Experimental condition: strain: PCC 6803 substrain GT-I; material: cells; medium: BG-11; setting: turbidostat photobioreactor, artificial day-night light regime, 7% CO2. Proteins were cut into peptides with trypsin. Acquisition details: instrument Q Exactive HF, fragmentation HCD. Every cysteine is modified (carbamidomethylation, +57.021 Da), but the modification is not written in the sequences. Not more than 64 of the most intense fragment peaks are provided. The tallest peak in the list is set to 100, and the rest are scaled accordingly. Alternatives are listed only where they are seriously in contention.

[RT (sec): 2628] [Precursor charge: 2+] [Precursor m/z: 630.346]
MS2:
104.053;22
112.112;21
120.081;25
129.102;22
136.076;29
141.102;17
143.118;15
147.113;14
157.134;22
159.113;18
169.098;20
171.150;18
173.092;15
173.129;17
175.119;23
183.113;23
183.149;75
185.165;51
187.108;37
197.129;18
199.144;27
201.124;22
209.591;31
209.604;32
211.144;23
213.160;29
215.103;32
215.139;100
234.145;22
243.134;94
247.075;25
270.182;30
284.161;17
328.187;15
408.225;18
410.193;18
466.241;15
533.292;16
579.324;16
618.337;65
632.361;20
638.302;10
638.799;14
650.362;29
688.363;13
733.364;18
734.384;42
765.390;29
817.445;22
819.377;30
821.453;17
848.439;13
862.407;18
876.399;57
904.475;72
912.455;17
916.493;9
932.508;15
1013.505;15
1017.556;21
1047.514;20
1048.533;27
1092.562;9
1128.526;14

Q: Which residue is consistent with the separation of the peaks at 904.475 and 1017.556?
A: The observed gap, 113.081, agrees with the residue mass of leucine or isoleucine (L/I), 113.084.

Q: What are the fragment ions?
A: y1-H2O (129.102), y1 (147.113), a2 (215.139), y2 (234.145), b2 (243.134), y5 (533.292), y6 (632.361), y8 (817.445), y9 (904.475), y10 (1017.556)

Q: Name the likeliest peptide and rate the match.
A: ELISNAVDAISK - confident, 99%